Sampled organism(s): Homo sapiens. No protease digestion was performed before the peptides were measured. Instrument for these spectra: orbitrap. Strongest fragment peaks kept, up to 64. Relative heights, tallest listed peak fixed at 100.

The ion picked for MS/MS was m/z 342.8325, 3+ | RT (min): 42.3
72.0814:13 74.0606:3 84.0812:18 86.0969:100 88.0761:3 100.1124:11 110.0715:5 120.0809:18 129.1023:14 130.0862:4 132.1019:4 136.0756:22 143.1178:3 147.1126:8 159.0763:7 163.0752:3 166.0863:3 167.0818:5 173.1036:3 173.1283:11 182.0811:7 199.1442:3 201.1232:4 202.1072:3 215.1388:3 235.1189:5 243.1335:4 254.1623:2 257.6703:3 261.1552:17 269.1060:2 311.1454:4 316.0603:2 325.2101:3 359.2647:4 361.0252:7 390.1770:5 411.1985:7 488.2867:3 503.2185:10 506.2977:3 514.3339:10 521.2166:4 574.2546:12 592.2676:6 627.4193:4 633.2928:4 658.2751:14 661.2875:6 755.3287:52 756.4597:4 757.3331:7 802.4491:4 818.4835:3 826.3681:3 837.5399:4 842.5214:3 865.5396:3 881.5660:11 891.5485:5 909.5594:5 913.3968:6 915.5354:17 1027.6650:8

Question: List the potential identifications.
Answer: ISAPHMHAY - secure

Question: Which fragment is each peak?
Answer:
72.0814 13 ?
74.0606 3 ?
84.0812 18 ?
86.0969 100 Imm-L/I
88.0761 3 ?
100.1124 11 ?
110.0715 5 Imm-H
120.0809 18 ?
129.1023 14 ?
130.0862 4 ?
132.1019 4 ?
136.0756 22 Imm-Y
143.1178 3 ?
147.1126 8 ?
159.0763 7 int. SA
163.0752 3 ?
166.0863 3 ?
167.0818 5 ?
173.1036 3 ?
173.1283 11 a2
182.0811 7 y1
199.1442 3 ?
201.1232 4 b2
202.1072 3 ?
215.1388 3 ?
235.1189 5 int. PH
243.1335 4 ?
254.1623 2 ?
257.6703 3 ?
261.1552 17 ?
269.1060 2 int. HM
311.1454 4 ?
316.0603 2 ?
325.2101 3 ?
359.2647 4 ?
361.0252 7 ?
390.1770 5 y3
411.1985 7 ?
488.2867 3 ?
503.2185 10 int. PHMH
506.2977 3 ?
514.3339 10 ?
521.2166 4 y4
574.2546 12 int. PHMHA
592.2676 6 ?
627.4193 4 ?
633.2928 4 ?
658.2751 14 y5
661.2875 6 ?
755.3287 52 y6
756.4597 4 ?
757.3331 7 ?
802.4491 4 ?
818.4835 3 ?
826.3681 3 y7
837.5399 4 ?
842.5214 3 ?
865.5396 3 ?
881.5660 11 ?
891.5485 5 ?
909.5594 5 ?
913.3968 6 y8
915.5354 17 ?
1027.6650 8 ?

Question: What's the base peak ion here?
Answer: m/z 86.0969: Imm-L/I, the immonium ion of leucine or isoleucine.

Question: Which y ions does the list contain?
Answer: y1, y3, y4, y5, y6, y7 and y8.